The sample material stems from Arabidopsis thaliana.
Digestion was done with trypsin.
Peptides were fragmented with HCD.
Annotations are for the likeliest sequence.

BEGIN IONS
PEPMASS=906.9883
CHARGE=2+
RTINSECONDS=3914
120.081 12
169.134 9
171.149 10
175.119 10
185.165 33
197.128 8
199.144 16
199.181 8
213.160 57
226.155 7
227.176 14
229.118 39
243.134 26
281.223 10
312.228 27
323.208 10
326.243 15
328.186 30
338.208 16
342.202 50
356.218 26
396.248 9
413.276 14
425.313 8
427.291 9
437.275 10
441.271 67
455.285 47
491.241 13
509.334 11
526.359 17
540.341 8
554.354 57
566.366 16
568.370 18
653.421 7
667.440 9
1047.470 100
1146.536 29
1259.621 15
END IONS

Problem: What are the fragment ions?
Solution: 175.119 [y1] | 491.241 [y4] | 1047.470 [y9] | 1146.536 [y10] | 1259.621 [y11] | 213.160 [b2] | 312.228 [b3] | 441.271 [b4] | 554.354 [b5] | 667.440 [b6] | 185.165 [a2] | 413.276 [a4] | 526.359 [a5] | 169.134 [int VP-28] | 171.149 [int VV-28] | 197.128 [int VP] | 199.144 [int VV] | 199.181 [int LI-28] | 227.176 [int LI] | 229.118 [int VE] | 243.134 [int EL] | 326.243 [int LIV] | 328.186 [int VVE] | 338.208 [int ELI-18] | 342.202 [int VEL] | 356.218 [int ELI] | 455.285 [int VELI]

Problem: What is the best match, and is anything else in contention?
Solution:
#1 IVVELIVPVAC[Carbamidomethyl]EQGMR (99%)

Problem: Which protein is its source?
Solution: Elongation factor Tu, chloroplastic (TUFA, P17745), residues 441 to 456; number of other genes with the same peptide: 2.

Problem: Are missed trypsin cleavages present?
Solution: No missed sites.

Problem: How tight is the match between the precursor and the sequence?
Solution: We calculate m/z 906.9892, so the error is -0.9 ppm.

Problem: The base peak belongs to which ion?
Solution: m/z 1047.470, ion y9, the last 9 residues (PVACEQGMR), charge 1+.